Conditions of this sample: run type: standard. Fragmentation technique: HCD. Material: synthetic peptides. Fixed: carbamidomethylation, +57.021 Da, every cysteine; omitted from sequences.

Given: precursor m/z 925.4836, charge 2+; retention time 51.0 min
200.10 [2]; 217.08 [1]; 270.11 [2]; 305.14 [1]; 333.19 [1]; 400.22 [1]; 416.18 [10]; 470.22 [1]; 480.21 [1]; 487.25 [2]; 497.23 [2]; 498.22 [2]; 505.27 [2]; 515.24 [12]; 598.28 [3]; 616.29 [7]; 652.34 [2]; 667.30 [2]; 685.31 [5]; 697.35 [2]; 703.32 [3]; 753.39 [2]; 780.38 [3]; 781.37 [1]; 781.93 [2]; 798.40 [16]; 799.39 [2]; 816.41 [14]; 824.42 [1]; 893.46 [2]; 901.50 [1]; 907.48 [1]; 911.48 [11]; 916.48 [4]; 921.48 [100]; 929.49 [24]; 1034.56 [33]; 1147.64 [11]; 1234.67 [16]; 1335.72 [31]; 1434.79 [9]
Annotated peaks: {"200.10": "int(AQ)", "217.08": "b2", "270.11": "b3-18", "333.19": "y3", "400.22": "int(TAQV)", "416.18": "b4", "487.25": "a5", "497.23": "b5-18", "498.22": "b5-17", "505.27": "y5", "515.24": "b5", "598.28": "b6-18", "616.29": "b6", "652.34": "y6", "685.31": "b7-18", "703.32": "b7", "753.39": "y7", "781.93": "y15^2+", "798.40": "b8-18", "799.39": "b8-17", "816.41": "b8", "824.42": "y8", "901.50": "a9", "911.48": "b9-18", "916.48": "precursor-18^2+", "921.48": "y9", "929.49": "b9", "1034.56": "y10", "1147.64": "y11", "1234.67": "y12", "1335.72": "y13", "1434.79": "y14"}
Candidates:
1) DTAQVTSLIPATFTAASR (0.99)
Calculated mass: 1848.9581 Da
Matched intensity: 96%